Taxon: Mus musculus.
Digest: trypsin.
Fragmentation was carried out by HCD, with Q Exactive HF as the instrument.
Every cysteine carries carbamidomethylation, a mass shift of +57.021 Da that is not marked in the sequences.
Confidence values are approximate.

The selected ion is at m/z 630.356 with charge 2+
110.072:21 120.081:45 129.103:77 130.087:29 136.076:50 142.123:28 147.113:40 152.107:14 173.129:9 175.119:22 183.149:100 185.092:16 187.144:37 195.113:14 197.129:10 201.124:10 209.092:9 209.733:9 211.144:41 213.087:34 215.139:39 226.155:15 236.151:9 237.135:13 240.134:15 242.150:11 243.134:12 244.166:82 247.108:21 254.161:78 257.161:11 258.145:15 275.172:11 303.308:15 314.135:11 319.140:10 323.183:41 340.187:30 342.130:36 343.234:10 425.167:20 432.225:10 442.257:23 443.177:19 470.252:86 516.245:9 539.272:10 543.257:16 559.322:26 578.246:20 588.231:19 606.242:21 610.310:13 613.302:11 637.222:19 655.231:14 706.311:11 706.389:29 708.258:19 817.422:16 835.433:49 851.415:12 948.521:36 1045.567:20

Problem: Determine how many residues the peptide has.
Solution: Length: 11 residues.

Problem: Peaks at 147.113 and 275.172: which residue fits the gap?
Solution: Gap: 128.059 | Match: glutamine (Q) | Residue mass: 128.059

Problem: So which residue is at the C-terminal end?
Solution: Lysine (K).

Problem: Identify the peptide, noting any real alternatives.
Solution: LTPLEFGNLQK
Reliability: almost certain, 99%
Other possibilities: none in contention

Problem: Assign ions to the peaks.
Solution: 129.103 = y1-H2O | 835.433 = y7 | 120.081 = Imm-F | 147.113 = y1 | 215.139 = b2 | 187.144 = a2 | 948.521 = y8 | 340.187 = int(PLE) | 130.087 = y1-NH3 | 706.389 = y6 | 559.322 = y5 | 1045.567 = y9 | 817.422 = y7-H2O | 258.145 = y2-NH3 | 257.161 = y2-H2O | 275.172 = y2 | 432.225 = int(FGNL) | 197.129 = b2-H2O | 319.140 = int(FGN)